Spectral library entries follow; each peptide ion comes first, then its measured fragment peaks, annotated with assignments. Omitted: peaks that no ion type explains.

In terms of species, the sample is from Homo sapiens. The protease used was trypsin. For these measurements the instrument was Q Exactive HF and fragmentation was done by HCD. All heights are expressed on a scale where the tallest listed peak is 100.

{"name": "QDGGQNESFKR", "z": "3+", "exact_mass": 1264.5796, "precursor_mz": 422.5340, "mz_array": [60.045, 84.045, 84.081, 87.056, 88.040, 101.072, 101.108, 102.055, 120.081, 175.119, 226.083, 227.066, 269.161, 303.215, 324.677, 340.125, 390.700, 445.729, 446.217, 450.281, 468.187, 483.243, 511.755, 537.320, 780.398], "intensity_array": [12, 80, 100, 23, 14, 43, 8, 51, 34, 48, 11, 28, 9, 14, 10, 11, 18, 7, 27, 19, 12, 8, 9, 36, 8], "assignment": ["S immonium", "E-H2O immonium", "K-NH3 immonium", "N immonium", "D immonium", "a1", "K immonium", "E immonium", "F immonium", "y1", "b2-H2O", "b2-NH3", "y4 2+", "y2", "y5-H2O 2+", "b4-H2O", "y6 2+", "y7-H2O 2+", "y7-NH3 2+", "y3", "b5-H2O", "y8 2+", "y9 2+", "y4", "y6"]}
Est. probability: 99%

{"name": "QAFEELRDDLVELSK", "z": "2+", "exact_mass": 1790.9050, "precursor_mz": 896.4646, "mz_array": [129.102, 130.086, 147.113, 172.108, 200.103, 216.134, 234.145, 347.230, 458.262, 476.274, 575.339, 609.295, 688.427, 714.343, 723.350, 887.456, 887.951, 1087.471, 1104.499, 1200.557, 1217.576, 1316.657, 1417.698, 1428.674, 1445.699, 1530.777, 1541.755, 1558.789, 1645.814], "intensity_array": [35, 15, 29, 9, 14, 16, 62, 32, 9, 28, 8, 15, 10, 24, 15, 39, 100, 19, 22, 20, 22, 32, 8, 27, 58, 8, 9, 21, 11], "assignment": ["y1-H2O", "y1-NH3", "y1", "a2", "b2", "y2-H2O", "y2", "y3", "y4-H2O", "y4", "y5", "b10 2+", "y6", "b12-H2O 2+", "b12 2+", "precursor-H2O 2+", "precursor-NH3 2+", "b9-NH3", "b9", "b10-NH3", "b10", "b11", "a12", "b12-NH3", "b12", "a13", "b13-NH3", "b13", "b14"]}
Est. probability: 99%

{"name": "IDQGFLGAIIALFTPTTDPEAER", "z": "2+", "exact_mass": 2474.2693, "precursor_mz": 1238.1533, "mz_array": [175.119, 201.123, 229.116, 244.092, 318.181, 333.157, 357.179, 375.200, 446.242, 448.183, 486.233, 533.273, 543.258, 544.251, 561.261, 601.294, 656.336, 674.348, 699.301, 716.321, 731.369, 784.396, 785.385, 802.412, 897.480, 915.493, 1015.469, 1099.604, 1116.519, 1229.128, 1245.580, 1263.584, 1376.667, 1447.709, 1560.795, 1673.881, 1744.919, 1801.946, 1915.021], "intensity_array": [8, 4, 4, 4, 5, 4, 5, 6, 6, 5, 3, 4, 5, 5, 12, 100, 4, 7, 4, 5, 4, 7, 9, 24, 7, 18, 59, 9, 48, 4, 5, 60, 33, 62, 54, 23, 8, 29, 11], "assignment": ["y1", "a2", "b2", "internal DQ", "internal GFL", "internal QGF", "b3", "y3", "internal QGFL", "internal DQGF", "y4-H2O", "a5", "b5-H2O", "b5-NH3", "b5", "y5", "b6-H2O", "b6", "y6-NH3", "y6", "b7", "b8-H2O", "b8-NH3", "b8", "b9-H2O", "b9", "y9", "b11", "y10", "precursor-H2O 2+", "y11-H2O", "y11", "y12", "y13", "y14", "y15", "y16", "y17", "y18"]}
Est. probability: 99%

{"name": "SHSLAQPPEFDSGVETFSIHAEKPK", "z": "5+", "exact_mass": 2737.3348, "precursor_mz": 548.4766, "mz_array": [225.098, 226.155, 244.166, 355.204, 407.204, 425.208, 455.262, 496.252, 528.796, 572.341, 579.324, 586.248, 606.296, 624.309, 634.836, 643.837, 709.401, 909.508], "intensity_array": [35, 19, 39, 17, 18, 21, 38, 65, 28, 24, 62, 33, 26, 100, 52, 72, 41, 23], "assignment": ["b2", "y2-H2O", "y2", "y6 2+", "b4-H2O", "b4", "y8 2+", "b5", "y9 2+", "y5", "y10 2+", "internal PPEFD", "b6-H2O", "b6", "y11-H2O 2+", "y11 2+", "y6", "y8"]}
Est. probability: 99%

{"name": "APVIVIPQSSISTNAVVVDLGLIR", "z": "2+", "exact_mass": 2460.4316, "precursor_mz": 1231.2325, "mz_array": [169.097, 169.134, 175.120, 197.129, 213.160, 226.119, 268.166, 310.213, 353.256, 381.249, 397.283, 409.282, 452.325, 458.310, 480.320, 522.368, 565.408, 571.393, 593.406, 686.424, 785.500, 884.566, 935.028, 983.637, 991.580, 1054.678, 1168.718, 1269.769, 1356.791, 1469.888, 1556.907, 1643.941, 1772.001, 1851.056, 1852.045, 1869.063, 1982.139, 2081.223], "intensity_array": [3, 4, 4, 7, 2, 3, 11, 10, 7, 18, 2, 10, 10, 2, 39, 5, 7, 16, 13, 4, 3, 4, 7, 2, 2, 2, 2, 2, 10, 3, 5, 6, 3, 3, 4, 100, 12, 5], "assignment": ["b2", "internal PV-CO", "y1", "internal PV", "internal VI", "internal PQ", "b3", "internal PVI", "a4", "b4", "internal LGLI", "internal PVIV", "a5", "y4", "b5", "internal PVIVI", "a6", "y5", "b6", "y6", "y7", "y8", "y18 2+", "y9", "y19 2+", "y10", "y11", "y12", "y13", "y14", "y15", "y16", "y17", "y18-H2O", "y18-NH3", "y18", "y19", "y20"]}
Est. probability: 99%